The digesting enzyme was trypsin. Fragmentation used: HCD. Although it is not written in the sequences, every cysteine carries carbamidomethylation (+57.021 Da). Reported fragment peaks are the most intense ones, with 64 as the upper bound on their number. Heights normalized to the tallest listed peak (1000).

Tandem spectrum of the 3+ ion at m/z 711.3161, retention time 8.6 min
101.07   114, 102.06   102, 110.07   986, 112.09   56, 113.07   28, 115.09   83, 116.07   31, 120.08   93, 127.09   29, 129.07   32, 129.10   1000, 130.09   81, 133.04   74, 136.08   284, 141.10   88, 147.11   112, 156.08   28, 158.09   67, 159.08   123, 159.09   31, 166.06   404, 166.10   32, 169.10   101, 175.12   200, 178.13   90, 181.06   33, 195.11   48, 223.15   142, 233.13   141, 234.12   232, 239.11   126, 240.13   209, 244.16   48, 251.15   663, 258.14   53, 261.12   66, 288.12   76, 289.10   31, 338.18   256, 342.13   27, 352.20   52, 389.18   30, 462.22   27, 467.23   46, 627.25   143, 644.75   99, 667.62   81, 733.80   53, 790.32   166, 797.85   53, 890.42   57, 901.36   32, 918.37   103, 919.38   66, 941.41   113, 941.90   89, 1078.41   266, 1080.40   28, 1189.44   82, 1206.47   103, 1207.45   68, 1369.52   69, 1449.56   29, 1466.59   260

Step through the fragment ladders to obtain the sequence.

The uncharged mass of the precursor at m/z 711.3161 (3+) is 2130.926 Da.

y ladder (C-terminus first), start = water + proton (19.018):
y1 175.12: +156.10 = R
y2 338.18: +163.06 = Y
y3 467.23: +129.05 = E
y4 627.25: +160.02 = C(+57.02)
y5 790.32: +163.07 = Y
y6 918.37: +128.05 = Q
y7 1078.41: +160.04 = C(+57.02)
y8 1206.47: +128.06 = Q
y9 1369.52: +163.05 = Y
y10 1466.59: +97.07 = P
Gap between the last y ion and the whole peptide (MH+): 665.34 = a gap of unknown composition

b series read N-terminus first; origin at a proton (1.007):
b2 251.15: +250.14 = maybe H + L/I; order not shown
b3 352.20: +101.05 = T

From b 352.20, y 1466.59 and the neutral mass: 314.15 = maybe Q + W; order not shown

Combined: (250.14 Da)T(314.15 Da)PYQCQYCEYR. These steps give only the mass of each gap.

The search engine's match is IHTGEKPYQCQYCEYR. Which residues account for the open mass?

- IH: calculated 250.143, observed 250.14
- GEK: calculated 314.159, observed 314.15
Whole peptide: calculated 2130.925 Da, measured 2130.926.

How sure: confident
Peak labels: Q immonium 101.07; E immonium 102.06; H immonium 110.07; R-17 immonium 112.09; C(cam) immonium 133.04; Y immonium 136.08; y1-17 158.09; internal-TG 159.08; y1 175.12; a2 223.15; internal-PY-28 233.13; internal-HT 239.11; internal-EK-18 240.13; b2 251.15; internal-EK 258.14; internal-PY 261.12; internal-TGE 288.12; internal-QC 289.10; y2 338.18; b3 352.20; y3 467.23; y4 627.25; y10^2 733.80; y5 790.32; y11^2 797.85; y6-17 901.36; y6 918.37; y14^2 941.41; y7 1078.41; y8-17 1189.44; y8 1206.47; y9 1369.52; y10-17 1449.56; y10 1466.59